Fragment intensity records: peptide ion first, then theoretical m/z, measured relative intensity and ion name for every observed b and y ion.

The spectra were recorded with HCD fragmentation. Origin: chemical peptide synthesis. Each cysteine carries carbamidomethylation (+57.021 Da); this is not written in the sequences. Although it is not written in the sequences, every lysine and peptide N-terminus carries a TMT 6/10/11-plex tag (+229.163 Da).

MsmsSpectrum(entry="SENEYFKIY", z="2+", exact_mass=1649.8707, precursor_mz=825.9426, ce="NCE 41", data=[(182.081,1,"y1"),(317.202,29,"b1"),(446.245,38,"b2"),(560.288,40,"b3"),(652.423,23,"y3"),(678.864,24,"b7^2"),(689.330,100,"b4"),(735.406,4,"b8^2"),(799.492,18,"y4"),(852.394,64,"b5"),(962.555,9,"y5"),(999.462,32,"b6"),(1091.597,2,"y6"),(1205.640,3,"y7"),(1334.683,1,"y8")])

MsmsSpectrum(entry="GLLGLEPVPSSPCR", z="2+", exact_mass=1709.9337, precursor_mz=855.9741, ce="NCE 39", data=[(175.119,24,"y1"),(287.192,53,"b1"),(335.150,2,"y2"),(400.276,90,"b2"),(432.202,21,"y3"),(513.360,47,"b3"),(519.234,8,"y4"),(570.381,68,"b4"),(606.266,4,"y5"),(683.465,48,"b5"),(703.319,43,"y6"),(802.388,4,"y7"),(812.508,83,"b6"),(899.440,100,"y8"),(909.561,17,"b7"),(1008.629,27,"b8"),(1028.483,17,"y9"),(1141.567,9,"y10"),(1192.714,1,"b10"),(1198.589,36,"y11"),(1279.746,2,"b11"),(1311.673,21,"y12"),(1424.757,5,"y13"),(1536.829,5,"b13")])

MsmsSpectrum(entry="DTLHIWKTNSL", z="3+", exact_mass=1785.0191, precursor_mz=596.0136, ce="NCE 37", data=[(110.071,67,"immonium H"),(219.134,5,"y2"),(333.177,1,"y3"),(345.197,8,"b1"),(348.698,90,"b4^2"),(405.240,13,"b5^2"),(446.245,18,"b2"),(498.279,10,"b6^2"),(559.329,100,"b3"),(676.908,6,"b7^2"),(696.388,40,"b4"),(784.453,5,"b9^2"),(791.482,18,"y5"),(809.472,7,"b5"),(977.562,34,"y6"),(1090.646,7,"y7")])

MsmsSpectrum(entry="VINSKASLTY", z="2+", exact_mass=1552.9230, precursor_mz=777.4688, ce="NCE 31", data=[(182.081,2,"y1"),(283.129,5,"y2"),(329.239,41,"b1"),(442.323,18,"b2"),(500.831,19,"b5^2"),(536.350,28,"b6^2"),(556.366,11,"b3"),(579.866,73,"b7^2"),(636.408,90,"b8^2"),(643.398,5,"b4"),(686.932,100,"b9^2"),(911.540,6,"y6"),(998.572,12,"y7"),(1071.693,3,"b6"),(1112.615,23,"y8"),(1158.725,3,"b7"),(1225.699,39,"y9"),(1271.809,1,"b8")])

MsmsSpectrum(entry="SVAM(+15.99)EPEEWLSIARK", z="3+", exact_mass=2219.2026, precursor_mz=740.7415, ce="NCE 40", data=[(266.692,3,"y2^2"),(302.211,3,"y3^2"),(317.202,81,"b1"),(358.753,5,"y4^2"),(376.276,97,"y1"),(402.269,10,"y5^2"),(416.271,65,"b2"),(458.811,10,"y6^2"),(487.308,76,"b3"),(532.377,5,"y2"),(551.850,53,"y7^2"),(603.414,11,"y3"),(616.372,32,"y8^2"),(634.343,18,"b4"),(680.893,5,"y9^2"),(716.498,11,"y4"),(729.419,100,"y10^2"),(763.386,34,"b5"),(793.941,19,"y11^2"),(803.530,35,"y5"),(916.614,26,"y6"),(989.481,5,"b7"),(1102.693,29,"y7"),(1118.524,13,"b8"),(1231.736,15,"y8"),(1360.779,8,"y9"),(1457.831,50,"y10"),(1586.874,10,"y11"),(1844.941,5,"b14")])